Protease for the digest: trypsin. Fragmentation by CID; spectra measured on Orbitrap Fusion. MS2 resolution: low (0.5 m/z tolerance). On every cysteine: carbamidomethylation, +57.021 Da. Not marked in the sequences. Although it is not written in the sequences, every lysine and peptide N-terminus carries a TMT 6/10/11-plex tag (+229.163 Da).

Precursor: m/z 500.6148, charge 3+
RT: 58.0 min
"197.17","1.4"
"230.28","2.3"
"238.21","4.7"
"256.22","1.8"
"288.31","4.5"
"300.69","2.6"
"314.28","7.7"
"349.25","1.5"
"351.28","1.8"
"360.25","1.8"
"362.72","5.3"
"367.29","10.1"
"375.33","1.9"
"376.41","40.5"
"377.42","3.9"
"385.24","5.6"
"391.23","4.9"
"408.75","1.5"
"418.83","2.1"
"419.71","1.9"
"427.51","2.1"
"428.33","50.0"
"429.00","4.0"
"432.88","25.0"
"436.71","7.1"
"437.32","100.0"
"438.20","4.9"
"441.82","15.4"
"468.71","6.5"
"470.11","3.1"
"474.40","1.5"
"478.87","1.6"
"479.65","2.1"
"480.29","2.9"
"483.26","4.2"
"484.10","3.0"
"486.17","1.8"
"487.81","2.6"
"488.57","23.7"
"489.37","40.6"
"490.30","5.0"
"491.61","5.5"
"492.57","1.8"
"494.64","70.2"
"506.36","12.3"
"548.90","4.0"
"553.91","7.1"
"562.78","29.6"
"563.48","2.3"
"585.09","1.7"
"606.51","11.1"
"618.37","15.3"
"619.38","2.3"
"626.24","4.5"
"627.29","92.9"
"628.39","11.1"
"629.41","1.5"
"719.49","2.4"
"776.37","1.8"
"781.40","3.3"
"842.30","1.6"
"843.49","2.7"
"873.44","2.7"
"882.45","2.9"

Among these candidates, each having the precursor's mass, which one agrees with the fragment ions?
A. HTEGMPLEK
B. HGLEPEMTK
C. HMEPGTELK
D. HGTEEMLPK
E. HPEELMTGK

C

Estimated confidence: 0.99
Peak identities: b4++ (362.72) | b1+ (367.29) | y1+ (376.41) | y1+ isotope (377.42) | b5++ (391.23) | y6-H2O++ (428.33) | b6-H2O++ (432.88) | y6++ (437.32) | b6++ (441.82) | b2-H2O+ (480.29) | y2+ (489.37) | y2+ isotope (490.30) | parent-H2O+++ (494.64) | b7++ (506.36) | b8++ (562.78) | y3+ (618.37) | y3+ isotope (619.38) | b3+ (627.29) | b3+ isotope (628.39) | y4+ (719.49) | b5+ (781.40) | y6+ (873.44) | b6+ (882.45)